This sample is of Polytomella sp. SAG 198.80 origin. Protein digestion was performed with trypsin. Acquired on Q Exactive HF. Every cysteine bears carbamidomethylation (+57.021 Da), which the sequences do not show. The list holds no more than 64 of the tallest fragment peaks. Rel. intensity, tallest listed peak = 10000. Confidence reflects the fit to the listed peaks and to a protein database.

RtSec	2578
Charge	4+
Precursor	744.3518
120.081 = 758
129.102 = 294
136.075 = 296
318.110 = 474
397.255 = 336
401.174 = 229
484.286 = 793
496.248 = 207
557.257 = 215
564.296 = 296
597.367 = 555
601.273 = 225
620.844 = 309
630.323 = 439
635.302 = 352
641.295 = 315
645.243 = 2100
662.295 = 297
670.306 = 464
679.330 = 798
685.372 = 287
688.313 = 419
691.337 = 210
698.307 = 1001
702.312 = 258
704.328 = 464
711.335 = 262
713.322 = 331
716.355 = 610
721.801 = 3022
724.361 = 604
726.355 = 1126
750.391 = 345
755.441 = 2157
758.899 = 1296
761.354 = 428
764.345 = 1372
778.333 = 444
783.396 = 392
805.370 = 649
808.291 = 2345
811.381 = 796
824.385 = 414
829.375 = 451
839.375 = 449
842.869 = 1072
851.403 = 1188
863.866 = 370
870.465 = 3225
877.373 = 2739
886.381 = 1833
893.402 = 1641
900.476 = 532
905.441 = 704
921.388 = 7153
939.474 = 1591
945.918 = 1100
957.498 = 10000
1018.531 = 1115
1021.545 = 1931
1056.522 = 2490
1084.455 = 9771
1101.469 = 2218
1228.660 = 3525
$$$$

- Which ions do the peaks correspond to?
  957.498 [y9]; 1084.455 [b8]; 921.388 [b7]; 870.465 [y8]; 721.801 [b11 2+]; 877.373 [b14-H2O 2+]; 1101.469 [b18-H2O 2+]; 755.441 [y7]; 645.243 [b5]; 886.381 [b14 2+]; 893.402 [a7]; 939.474 [y9-H2O]; 842.869 [b13 2+]; 484.286 [y4]; 120.081 [imm(F)]; 597.367 [y5]; 397.255 [y3]; 136.075 [imm(Y)]; 129.102 [y1-H2O]; 702.312 [b17 3+]; 401.174 [b3]

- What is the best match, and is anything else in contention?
  REDEDYLYKDDLESFVSDGTLSHLK (99%)

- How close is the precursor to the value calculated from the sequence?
  The m/z should be 744.3543 in theory, so the error is -3.3 ppm.

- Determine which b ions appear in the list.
  b3, b5, b7, b8, b11, b13, b14 and b17.